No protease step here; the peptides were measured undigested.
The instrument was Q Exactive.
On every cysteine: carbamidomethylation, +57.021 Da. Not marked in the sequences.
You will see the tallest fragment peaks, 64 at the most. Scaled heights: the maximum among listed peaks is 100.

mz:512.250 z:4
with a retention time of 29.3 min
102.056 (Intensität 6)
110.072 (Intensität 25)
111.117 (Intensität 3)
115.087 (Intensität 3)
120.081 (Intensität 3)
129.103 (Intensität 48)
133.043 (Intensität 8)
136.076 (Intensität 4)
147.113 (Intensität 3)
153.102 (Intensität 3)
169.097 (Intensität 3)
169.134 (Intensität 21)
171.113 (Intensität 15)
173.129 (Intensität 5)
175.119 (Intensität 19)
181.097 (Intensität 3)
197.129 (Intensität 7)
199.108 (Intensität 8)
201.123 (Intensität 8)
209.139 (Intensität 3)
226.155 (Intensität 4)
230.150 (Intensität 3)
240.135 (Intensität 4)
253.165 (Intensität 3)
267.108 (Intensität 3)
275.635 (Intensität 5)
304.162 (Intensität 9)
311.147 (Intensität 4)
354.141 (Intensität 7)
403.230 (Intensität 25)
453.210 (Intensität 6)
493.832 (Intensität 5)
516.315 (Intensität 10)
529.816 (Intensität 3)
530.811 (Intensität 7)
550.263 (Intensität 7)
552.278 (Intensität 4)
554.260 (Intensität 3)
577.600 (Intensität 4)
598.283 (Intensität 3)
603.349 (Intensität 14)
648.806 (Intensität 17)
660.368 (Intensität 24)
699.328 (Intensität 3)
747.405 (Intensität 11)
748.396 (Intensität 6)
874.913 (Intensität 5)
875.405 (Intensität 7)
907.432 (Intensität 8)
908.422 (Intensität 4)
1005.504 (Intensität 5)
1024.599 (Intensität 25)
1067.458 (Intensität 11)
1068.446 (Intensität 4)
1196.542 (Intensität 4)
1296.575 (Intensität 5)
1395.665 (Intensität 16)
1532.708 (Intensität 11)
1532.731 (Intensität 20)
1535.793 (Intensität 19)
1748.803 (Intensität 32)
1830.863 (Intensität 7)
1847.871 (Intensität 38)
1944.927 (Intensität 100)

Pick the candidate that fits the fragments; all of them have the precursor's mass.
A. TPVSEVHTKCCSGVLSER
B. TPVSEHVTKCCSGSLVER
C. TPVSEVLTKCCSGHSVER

Option B.

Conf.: almost certain
Assigned peaks: 102.056 imm(E), 110.072 imm(H), 133.043 imm(C(cam)), 169.134 internal PV-CO, 171.113 a(2), 173.129 internal VT-CO, 175.119 y(1), 181.097 b(2)-H2O, 197.129 internal PV, 199.108 b(2), 201.123 internal VT, 230.150 internal TK, 267.108 internal EH, 304.162 y(2), 354.141 internal SEH, 403.230 y(3), 453.210 internal VSEH, 516.315 y(4), 550.263 internal PVSEH, 598.283 y(10)^2, 603.349 y(5), 648.806 y(11)^2, 660.368 y(6), 747.405 y(7), 874.913 y(15)^2, 907.432 y(8), 1067.458 y(9), 1395.665 y(12), 1532.731 y(13), 1748.803 y(15), 1830.863 y(16)-NH3, 1847.871 y(16), 1944.927 y(17)